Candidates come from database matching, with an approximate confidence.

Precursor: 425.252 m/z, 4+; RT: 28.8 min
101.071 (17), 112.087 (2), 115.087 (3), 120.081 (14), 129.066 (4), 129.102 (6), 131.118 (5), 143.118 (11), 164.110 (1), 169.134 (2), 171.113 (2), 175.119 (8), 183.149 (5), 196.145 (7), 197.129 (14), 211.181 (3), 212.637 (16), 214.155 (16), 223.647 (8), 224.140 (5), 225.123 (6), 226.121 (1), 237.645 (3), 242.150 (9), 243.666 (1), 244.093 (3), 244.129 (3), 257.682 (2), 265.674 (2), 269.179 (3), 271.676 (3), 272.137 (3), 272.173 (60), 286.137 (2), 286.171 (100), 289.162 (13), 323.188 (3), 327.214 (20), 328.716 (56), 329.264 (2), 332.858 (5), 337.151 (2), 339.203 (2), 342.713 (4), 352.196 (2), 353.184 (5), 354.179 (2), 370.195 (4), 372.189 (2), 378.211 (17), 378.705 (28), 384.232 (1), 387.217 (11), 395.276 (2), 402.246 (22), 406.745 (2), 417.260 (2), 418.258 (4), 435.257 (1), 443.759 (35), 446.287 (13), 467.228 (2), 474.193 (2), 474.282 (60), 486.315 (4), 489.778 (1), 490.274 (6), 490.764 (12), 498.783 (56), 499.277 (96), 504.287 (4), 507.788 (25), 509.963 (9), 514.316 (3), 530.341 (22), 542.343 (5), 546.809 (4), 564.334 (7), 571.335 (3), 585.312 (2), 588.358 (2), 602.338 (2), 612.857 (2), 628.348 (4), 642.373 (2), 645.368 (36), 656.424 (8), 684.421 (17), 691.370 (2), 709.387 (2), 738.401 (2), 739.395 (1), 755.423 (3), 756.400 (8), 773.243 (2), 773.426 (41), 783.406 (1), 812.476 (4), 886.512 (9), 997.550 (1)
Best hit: GLRFPIQIQDKLNR
Estimated confidence: 0.99
Mods: none; Backbone bonds with an ion: 12 of 13; Protein match: GTP cyclohydrolase FolE2 (folE2, B2ULP4)
Assigned peaks: 286.17 = b5^2 | 499.28 = y8-NH3^2 | 474.28 = b4 | 498.78 = y8-H2O^2 | 773.43 = y6 | 645.37 = y5 | 443.76 = y7^2 | 378.71 = y6-NH3^2 | 507.79 = y8^2 | 530.34 = y4 | 402.25 = y3 | 327.21 = b3 | 378.21 = y6-H2O^2 | 684.42 = b6 | 101.07 = imm. Q | 214.16 = internal IQ-CO | 120.08 = imm. F | 289.16 = y2 | 446.29 = a4 | 387.22 = y6^2 | 143.12 = a2 | 242.15 = internal IQ | 509.96 = y12^3 | 886.51 = y7 | 656.42 = a6 | 756.40 = y6-NH3 | 175.12 = y1 | 564.33 = y9^2 | 812.48 = b7 | 342.71 = b6^2 | 323.19 = y5^2 | 755.42 = y6-H2O | 514.32 = internal LRFP | 244.09 = internal QD | 571.34 = b5 | 237.65 = b4^2 | 244.13 = internal DK | 272.14 = y2-NH3 | 265.67 = y4^2 | 417.26 = internal LRF | 339.20 = internal PIQ | 171.11 = b2 | 612.86 = y10^2 | 406.75 = b7^2 | 112.09 = imm. R-NH3 | 372.19 = internal QDK | 164.11 = b3^2 | 997.55 = y8-NH3

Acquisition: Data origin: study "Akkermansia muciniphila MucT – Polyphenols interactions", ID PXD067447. Species: Akkermansia muciniphila ATCC BAA-835. Conditions of this sample: strain: MucT (ATCC BAA-835); material: cells; medium: basal medium; treatment: vehicle control; time: 12 h. Proteins were digested with trypsin. Instrument and fragmentation method: Orbitrap Exploris 480, HCD.